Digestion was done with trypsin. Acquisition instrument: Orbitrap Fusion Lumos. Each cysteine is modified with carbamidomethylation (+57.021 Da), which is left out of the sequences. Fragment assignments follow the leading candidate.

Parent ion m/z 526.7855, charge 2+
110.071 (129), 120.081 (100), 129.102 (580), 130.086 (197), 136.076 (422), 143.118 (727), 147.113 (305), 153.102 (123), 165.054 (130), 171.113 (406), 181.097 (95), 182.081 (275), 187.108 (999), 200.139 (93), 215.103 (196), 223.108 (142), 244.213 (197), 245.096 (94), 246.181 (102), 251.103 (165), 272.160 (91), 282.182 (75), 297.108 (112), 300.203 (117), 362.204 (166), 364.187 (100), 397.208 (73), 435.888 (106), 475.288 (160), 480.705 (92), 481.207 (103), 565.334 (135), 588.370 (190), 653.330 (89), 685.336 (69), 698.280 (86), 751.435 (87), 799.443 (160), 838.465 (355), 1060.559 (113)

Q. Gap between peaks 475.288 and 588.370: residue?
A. The match is leucine or isoleucine (L/I): gap 113.082, residue mass 113.084.

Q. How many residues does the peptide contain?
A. Residues: 9.

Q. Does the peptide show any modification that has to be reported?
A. None.

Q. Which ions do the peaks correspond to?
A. 147.113 is y1; 362.204 is y3; 475.288 is y4; 588.370 is y5; 751.435 is y6; 838.465 is y7; 215.103 is b2; 129.102 is y1-H2O; 130.086 is y1-NH3; 187.108 is a2; 364.187 is internal SYL; 136.076 is Y immonium

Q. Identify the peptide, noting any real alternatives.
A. DVSYLINTK 99%

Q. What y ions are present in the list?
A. y1, y3, y4, y5, y6 and y7.

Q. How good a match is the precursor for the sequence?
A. The m/z should be 526.7848 in theory, so the error is +1.4 ppm.

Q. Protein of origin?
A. Radical SAM domain protein (EHI_068170, C4LU10), residues 163 to 171.